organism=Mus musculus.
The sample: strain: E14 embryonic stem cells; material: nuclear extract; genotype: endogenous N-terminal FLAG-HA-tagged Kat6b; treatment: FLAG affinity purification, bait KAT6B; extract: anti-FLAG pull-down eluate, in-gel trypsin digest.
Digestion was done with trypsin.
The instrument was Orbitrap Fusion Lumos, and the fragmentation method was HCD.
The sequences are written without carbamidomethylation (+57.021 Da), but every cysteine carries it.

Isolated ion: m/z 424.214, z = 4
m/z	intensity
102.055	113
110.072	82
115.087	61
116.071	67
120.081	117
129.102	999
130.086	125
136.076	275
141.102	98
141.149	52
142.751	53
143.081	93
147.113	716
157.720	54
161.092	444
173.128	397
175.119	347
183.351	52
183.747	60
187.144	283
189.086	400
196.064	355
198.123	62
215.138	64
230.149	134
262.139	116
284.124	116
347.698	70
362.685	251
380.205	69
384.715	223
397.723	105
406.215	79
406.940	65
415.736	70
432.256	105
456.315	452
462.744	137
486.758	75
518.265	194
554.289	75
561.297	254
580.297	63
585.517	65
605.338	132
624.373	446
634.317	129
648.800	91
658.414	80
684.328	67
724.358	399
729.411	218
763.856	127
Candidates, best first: {"TKPADEQSIYEKER": "99%"}
Calculated mass: 1692.8319 Da
Bond coverage: 8 of 13
Protein: SWI/SNF-related matrix-associated actin-dependent regulator of chromatin subfamily A containing DEAD/H box 1 (Smarcad1, Q04692)
Measured neutral mass: 1692.827 Da
Order not fixed by the main ion series: T1-K2, D5-Q7, S8-I9, K12-E13
Peak identities: {"175.119": "y1", "432.256": "y3", "561.297": "y4", "724.358": "y5", "362.685": "y5++", "462.744": "y7++", "648.800": "y10++", "684.328": "y11++", "230.149": "b2", "518.265": "y8-NH3++", "284.124": "internal-PAD", "102.055": "imm E", "136.076": "imm Y"}